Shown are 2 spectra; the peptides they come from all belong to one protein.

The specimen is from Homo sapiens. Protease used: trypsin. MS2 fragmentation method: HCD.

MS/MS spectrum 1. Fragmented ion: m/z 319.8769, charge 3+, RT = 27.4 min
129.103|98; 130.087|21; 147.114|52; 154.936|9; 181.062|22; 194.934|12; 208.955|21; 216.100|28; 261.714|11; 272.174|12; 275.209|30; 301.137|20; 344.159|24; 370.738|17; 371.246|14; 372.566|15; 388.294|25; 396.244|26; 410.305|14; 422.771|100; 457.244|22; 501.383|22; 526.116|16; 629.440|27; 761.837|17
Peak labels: 422.771 [y7++], 129.103 [y1-H2O], 147.114 [y1], 275.209 [y2], 216.100 [internal SQ], 629.440 [y5], 388.294 [y3], 344.159 [internal SQQ], 457.244 [b4], 501.383 [y4], 130.087 [y1-NH3], 370.738 [y6-NH3++]
Potential peptides:
1. LSQQILKK (99%)

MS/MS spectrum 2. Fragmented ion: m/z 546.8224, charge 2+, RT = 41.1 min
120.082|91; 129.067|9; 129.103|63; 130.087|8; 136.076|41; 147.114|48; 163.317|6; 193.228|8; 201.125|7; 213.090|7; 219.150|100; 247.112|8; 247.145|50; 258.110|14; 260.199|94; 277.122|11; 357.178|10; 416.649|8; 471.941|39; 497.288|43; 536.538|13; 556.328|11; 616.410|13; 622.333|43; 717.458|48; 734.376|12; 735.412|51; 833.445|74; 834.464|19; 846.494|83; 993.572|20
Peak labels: 219.150 [a2], 260.199 [y2], 120.082 [immonium F], 846.494 [y7], 833.445 [b7], 129.103 [y1-H2O], 247.145 [b2], 717.458 [y6], 147.114 [y1], 497.288 [y8++], 993.572 [y8], 616.410 [y5], 277.122 [internal FE], 130.087 [y1-NH3]
Potential peptides:
1. VFETLKDLK (99%)

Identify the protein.
Toll-like receptor 5 (TLR5, O60602).

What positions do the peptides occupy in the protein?
VFETLKDLK (307-315), LSQQILKK (832-839).

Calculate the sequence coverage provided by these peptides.
Coverage 2% (17/858 residues).